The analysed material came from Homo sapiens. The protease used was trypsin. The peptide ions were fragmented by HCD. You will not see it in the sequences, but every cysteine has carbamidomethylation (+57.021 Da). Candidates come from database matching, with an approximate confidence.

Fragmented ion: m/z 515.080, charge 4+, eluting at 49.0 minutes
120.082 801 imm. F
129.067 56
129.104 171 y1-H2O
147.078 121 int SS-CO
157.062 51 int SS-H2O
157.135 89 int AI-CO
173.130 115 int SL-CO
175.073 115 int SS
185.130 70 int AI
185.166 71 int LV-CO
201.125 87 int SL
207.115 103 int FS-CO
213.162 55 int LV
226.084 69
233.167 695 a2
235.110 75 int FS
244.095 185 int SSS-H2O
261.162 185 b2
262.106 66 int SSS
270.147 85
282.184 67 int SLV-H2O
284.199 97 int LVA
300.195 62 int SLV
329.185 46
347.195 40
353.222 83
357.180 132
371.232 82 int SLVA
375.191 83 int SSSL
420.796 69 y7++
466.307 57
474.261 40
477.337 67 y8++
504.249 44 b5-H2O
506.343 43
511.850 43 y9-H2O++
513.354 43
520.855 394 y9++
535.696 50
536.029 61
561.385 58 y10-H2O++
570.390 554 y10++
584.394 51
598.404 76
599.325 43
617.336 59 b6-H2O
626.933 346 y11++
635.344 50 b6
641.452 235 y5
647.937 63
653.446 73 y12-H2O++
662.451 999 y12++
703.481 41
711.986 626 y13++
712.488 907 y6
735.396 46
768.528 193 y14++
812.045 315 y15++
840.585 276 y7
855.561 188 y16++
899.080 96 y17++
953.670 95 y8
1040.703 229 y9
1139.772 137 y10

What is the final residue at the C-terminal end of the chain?
Lysine, symbol K.

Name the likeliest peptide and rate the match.
LFSSSLVAIVSLKAPRKLK
Certainty: 0.99

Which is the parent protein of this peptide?
WD repeat domain phosphoinositide-interacting protein 2 (WIPI2, Q9Y4P8), residues 82 to 100.